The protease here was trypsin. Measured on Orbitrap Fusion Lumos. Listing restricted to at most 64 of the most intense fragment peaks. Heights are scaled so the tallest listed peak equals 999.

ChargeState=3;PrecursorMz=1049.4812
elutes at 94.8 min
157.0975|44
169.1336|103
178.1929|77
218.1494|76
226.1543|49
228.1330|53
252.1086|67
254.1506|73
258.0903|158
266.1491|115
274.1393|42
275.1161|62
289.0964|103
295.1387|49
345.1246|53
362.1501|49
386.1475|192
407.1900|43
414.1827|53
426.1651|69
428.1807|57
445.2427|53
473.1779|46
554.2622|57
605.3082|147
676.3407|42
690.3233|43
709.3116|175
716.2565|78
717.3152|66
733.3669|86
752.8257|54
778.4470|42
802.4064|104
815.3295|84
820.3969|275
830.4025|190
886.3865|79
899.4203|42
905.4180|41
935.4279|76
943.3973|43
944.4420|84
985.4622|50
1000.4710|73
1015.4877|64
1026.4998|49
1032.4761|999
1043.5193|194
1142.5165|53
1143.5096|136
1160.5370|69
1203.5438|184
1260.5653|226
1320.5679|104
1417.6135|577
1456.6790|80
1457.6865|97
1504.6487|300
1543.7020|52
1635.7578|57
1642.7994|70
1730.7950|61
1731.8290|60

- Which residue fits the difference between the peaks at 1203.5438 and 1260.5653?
  Measured gap 57.0215 versus residue mass 57.0215: a match to glycine (G).

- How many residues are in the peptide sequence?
  Number of residues: 28.

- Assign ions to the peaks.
  218.1494: y2; 228.1330: internal IN; 254.1506: internal GPV; 258.0903: internal PC[+57.0215]; 274.1393: internal SVS; 289.0964: internal C[+57.0215]Q; 345.1246: internal SPC[+57.0215]; 386.1475: internal PC[+57.0215]Q; 407.1900: b3; 414.1827: internal VC[+57.0215]GP; 426.1651: internal YDF; 473.1779: internal SPC[+57.0215]Q; 554.2622: b4; 605.3082: y5; 676.3407: y6; 709.3116: y13++; 717.3152: b5; 733.3669: y7; 752.8257: y14++; 802.4064: a6; 820.3969: y8; 830.4025: b6; 905.4180: b16-NH3++; 935.4279: y9; 944.4420: b7; 985.4622: b17-NH3++; 1026.4998: b8-NH3; 1032.4761: y10; 1043.5193: b8; 1142.5165: y11-H2O; 1143.5096: y11-NH3; 1160.5370: y11; 1203.5438: b9; 1260.5653: b10; 1320.5679: y12; 1417.6135: y13; 1456.6790: b12; 1457.6865: b12 iso1; 1504.6487: y14; 1543.7020: b13; 1642.7994: b14

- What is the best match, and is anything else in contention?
  KYDFYINVC[+57.0215]GPVSVSPC[+57.0215]QPDSGAC[+57.0215]QVAK
Estimated confidence: 99%

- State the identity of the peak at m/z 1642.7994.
  The signal at m/z 1642.7994 is annotated b14: the first 14 residues (KYDFYINVCGPVSV), charge 1+.

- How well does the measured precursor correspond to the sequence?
  Against the calculated m/z of 1049.4842, the error is -2.8 ppm.